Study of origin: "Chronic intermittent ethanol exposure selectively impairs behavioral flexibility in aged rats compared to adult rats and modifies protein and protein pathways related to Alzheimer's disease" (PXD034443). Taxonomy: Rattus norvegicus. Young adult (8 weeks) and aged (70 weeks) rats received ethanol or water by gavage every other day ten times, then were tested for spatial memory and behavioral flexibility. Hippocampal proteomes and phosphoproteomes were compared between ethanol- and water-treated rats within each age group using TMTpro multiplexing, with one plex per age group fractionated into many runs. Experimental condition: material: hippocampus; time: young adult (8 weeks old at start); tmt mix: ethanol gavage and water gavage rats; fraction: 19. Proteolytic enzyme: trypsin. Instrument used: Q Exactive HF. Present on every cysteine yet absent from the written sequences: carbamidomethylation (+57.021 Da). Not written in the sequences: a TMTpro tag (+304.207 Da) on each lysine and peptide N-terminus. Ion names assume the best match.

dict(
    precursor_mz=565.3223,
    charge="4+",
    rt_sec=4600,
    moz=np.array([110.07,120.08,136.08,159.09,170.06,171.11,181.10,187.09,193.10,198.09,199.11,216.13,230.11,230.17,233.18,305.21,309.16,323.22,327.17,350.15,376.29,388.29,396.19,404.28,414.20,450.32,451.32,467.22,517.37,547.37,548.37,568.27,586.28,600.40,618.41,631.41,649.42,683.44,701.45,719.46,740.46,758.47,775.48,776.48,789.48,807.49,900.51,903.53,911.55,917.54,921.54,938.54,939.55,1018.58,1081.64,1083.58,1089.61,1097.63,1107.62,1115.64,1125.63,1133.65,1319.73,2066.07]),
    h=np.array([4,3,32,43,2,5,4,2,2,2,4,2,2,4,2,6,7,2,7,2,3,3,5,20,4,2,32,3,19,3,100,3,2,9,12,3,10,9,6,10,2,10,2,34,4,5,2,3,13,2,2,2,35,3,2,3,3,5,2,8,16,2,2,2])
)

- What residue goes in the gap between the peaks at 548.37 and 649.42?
  Gap: 101.05 | Match: threonine (T) | Residue mass: 101.05

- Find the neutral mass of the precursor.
  From (m/z − 1.00728) × 4 we get 2257.260 Da.

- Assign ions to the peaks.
  451.32 [y1] | 548.37 [y2] | 649.42 [y3] | 807.49 [y5] | 1133.65 [y8] | 1319.73 [y9] | 404.28 [b1] | 517.37 [b2] | 618.41 [b3] | 719.46 [b4] | 776.48 [b5] | 939.55 [b6] | 1125.63 [b7] | 631.41 [y3-H2O] | 789.48 [y5-H2O] | 917.54 [y6-H2O] | 1018.58 [y7-H2O] | 1115.64 [y8-H2O] | 600.40 [b3-H2O] | 701.45 [b4-H2O] | 758.47 [b5-H2O] | 921.54 [b6-H2O] | 1107.62 [b7-H2O] | 376.29 [a1] | 911.55 [a6] | 1097.63 [a7] | 171.11 [int. PT-CO] | 181.10 [int. PT-H2O] | 199.11 [int. PT] | 230.11 [int. TQ] | 309.16 [int. PTQ-H2O] | 327.17 [int. PTQ] | 350.15 [int. YW] | 414.20 [int. PTQS] | 586.28 [int. PTQSAT] | 136.08 [imm. Y] | 159.09 [imm. W] | 305.21 [whole tag]

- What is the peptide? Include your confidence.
  VLTTGYWPTQSATPK, high, 99%

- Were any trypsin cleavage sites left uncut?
  No.

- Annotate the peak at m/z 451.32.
  Ion: y1. m/z: 451.32. Corresponds to the last residue (K), charge 1+.

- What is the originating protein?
  Cullin-3 (Cul3, B5DF89), residues 507 to 521.